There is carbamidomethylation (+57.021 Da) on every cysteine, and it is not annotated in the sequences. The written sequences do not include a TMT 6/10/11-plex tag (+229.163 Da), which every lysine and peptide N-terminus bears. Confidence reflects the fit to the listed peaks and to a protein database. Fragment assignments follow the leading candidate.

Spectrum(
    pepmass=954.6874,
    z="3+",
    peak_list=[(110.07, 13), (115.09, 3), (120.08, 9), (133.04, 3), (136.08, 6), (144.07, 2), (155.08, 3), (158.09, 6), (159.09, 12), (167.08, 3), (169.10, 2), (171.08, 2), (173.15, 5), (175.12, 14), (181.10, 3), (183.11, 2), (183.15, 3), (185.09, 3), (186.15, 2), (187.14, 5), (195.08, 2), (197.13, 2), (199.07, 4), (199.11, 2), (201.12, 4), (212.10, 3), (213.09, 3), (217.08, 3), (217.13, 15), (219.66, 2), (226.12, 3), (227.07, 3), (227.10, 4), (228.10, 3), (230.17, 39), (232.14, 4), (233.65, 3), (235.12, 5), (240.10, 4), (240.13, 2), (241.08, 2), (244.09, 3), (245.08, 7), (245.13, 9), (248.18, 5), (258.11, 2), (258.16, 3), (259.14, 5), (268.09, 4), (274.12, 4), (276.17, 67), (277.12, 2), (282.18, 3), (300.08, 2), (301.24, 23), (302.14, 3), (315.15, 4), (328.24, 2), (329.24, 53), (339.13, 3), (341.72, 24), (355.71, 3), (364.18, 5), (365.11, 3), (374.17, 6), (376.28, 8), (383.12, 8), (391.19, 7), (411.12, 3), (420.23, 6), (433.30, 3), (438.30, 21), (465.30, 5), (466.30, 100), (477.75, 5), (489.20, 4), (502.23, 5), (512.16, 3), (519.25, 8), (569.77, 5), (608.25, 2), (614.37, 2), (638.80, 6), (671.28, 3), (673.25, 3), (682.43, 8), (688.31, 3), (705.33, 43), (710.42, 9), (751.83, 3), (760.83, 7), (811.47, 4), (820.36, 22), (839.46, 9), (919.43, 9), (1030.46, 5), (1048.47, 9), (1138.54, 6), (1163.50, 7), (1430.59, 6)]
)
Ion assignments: y1 +R 175.12, y2 +T 276.17, y3 +D 391.19, y4 +Q 519.25, y5 +W 705.33, y6 +D 820.36, y7 +V 919.43, y8 +E 1048.47, y9 +D 1163.50, b1 +V 329.24, b2 +H 466.30, b2²⁺ 233.65, b3²⁺ +P 282.18, b4 +F 710.42, b4²⁺ 355.71, b5 +E 839.46, b5²⁺ 420.23, b6²⁺ +D 477.75, y1-NH3 158.09, y2-H2O 258.16, y2-NH3 259.14, y3-NH3 374.17, y4-NH3 502.23, y5-NH3 688.31, y8-H2O 1030.46, b8-H3PO4 1138.54, b8-H3PO4²⁺ 569.77, a1 301.24, a2 438.30, a4 682.43, a5 811.47, internal DT-H2O 199.07, internal DT 217.08, internal PF-CO 217.13, internal ED-H2O 227.07, internal HP 235.12, internal QD 244.09, internal ED 245.08, internal PF 245.13, internal FE 277.12, internal WQ 315.15, internal PFED 489.20, H immonium 110.07, F immonium 120.08, W immonium 159.09, cleaved tag 230.17
Best match: VHPFEDS(+79.97)DS(+79.97)S(+79.97)EDEVDWQDTR - 0.99
Theoretical neutral mass: 2861.0347 Da
Precursor error: +2.0 ppm
Backbone bonds with an ion: 15 of 19
From protein: Serine/threonine-protein kinase RIO3 (Riok3, Q9DBU3)
Observed mass: 2861.040 Da

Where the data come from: Sample: Mus musculus. Sample conditions: strain: C57BL/6J; material: pancreatic islets.